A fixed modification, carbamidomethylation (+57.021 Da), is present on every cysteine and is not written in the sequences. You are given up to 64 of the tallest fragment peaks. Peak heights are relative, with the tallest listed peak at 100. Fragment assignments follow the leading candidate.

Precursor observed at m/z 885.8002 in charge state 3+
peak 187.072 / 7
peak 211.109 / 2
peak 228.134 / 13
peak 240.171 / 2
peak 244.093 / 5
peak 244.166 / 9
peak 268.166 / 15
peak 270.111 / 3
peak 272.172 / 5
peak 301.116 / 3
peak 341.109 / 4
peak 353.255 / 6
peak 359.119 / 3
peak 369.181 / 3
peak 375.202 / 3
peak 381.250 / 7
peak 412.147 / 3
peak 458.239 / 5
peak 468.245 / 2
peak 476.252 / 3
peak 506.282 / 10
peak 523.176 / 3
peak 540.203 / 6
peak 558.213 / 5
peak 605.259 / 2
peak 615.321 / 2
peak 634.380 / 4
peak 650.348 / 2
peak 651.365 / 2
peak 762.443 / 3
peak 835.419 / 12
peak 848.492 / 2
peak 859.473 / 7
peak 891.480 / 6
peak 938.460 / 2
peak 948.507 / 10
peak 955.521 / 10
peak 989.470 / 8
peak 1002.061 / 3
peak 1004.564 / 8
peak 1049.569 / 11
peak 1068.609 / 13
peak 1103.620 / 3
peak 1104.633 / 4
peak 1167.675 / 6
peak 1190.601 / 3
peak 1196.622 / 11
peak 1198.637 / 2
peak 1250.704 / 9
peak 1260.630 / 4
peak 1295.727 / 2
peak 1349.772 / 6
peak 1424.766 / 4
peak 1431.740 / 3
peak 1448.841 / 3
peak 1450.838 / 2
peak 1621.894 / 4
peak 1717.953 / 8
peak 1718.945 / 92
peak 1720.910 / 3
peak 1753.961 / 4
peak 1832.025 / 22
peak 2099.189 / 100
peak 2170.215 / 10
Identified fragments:
272.172  y2
506.282  y4
634.380  y5
762.443  y6
891.480  y7
1004.564  y8
1103.620  y9
1250.704  y10
1349.772  y11
1448.841  y12
1717.953  y15
859.473  y15^2+
187.072  b2
244.093  b3
359.119  b4
558.213  b6
938.460  b10
341.109  b4-H2O
540.203  b6-H2O
1104.633  y9 13C
Top hit: GEGDQAPGILPGDVVFVIEQKPHPR - high, 99%
Modified residues: none
Bonds covered: 15 of 24
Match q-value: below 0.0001
Protein's organism: Sordaria macrospora
Neutral mass: 2654.379 Da
Order not shown by the fragments: G1-E2, Q5-A6, P7-L10, P11-D13, P22-H23, P24-R25

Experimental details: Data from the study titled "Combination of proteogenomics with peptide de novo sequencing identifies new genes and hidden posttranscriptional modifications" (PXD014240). This sample is of Sordaria macrospora origin. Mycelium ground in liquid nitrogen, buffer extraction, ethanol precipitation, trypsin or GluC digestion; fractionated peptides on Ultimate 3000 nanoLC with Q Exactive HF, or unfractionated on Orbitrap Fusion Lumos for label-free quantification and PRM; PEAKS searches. Enzyme used for proteolysis: trypsin.